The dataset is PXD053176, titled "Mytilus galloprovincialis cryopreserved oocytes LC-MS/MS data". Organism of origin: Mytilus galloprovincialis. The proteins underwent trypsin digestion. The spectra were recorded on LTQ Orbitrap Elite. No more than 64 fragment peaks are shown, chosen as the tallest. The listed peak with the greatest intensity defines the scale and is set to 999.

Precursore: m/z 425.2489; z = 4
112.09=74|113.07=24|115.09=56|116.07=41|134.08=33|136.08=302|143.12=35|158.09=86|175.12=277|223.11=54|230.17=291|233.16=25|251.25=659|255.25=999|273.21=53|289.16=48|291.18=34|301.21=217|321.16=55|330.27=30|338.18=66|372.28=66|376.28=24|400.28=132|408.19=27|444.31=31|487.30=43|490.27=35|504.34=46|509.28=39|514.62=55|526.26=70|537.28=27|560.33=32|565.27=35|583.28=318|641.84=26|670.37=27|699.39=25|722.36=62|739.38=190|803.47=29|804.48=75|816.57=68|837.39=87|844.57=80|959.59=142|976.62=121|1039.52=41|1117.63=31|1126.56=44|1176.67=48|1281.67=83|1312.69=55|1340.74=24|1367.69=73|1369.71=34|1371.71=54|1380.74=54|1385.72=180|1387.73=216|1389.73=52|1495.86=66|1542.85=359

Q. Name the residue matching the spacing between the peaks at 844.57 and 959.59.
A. Observed difference: 115.02. Matching residue: aspartate (D). Residue mass: 115.03.

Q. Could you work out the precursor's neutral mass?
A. 1696.966 Da. Working: subtract the proton mass 1.00728 from the m/z, then multiply by 4.

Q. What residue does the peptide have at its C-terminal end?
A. R = arginine.

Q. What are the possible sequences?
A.
1) (tmt)-AVSK(tmt)DRGTSYR, probability 99%

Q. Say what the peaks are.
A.
583.28: y(5)
136.08: Y immonium
230.17: tag ion
175.12: y(1)
301.21: b(1)
739.38: y(6)
959.59: b(5)
400.28: b(2)
837.39: y(7)-NH3
158.09: y(1)-NH3
1281.67: y(9)-NH3
844.57: b(4)
112.09: R-NH3 immonium
526.26: y(4)
816.57: a(4)
372.28: a(2)
338.18: y(2)
722.36: y(6)-NH3
321.16: y(2)-NH3
1380.74: y(10)-NH3
273.21: a(1)
487.30: b(3)
565.27: y(5)-H2O
560.33: internal SK(tmt)D
408.19: y(3)-NH3
699.39: y(10)^2+

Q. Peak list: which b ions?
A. b1, b2, b3, b4 and b5.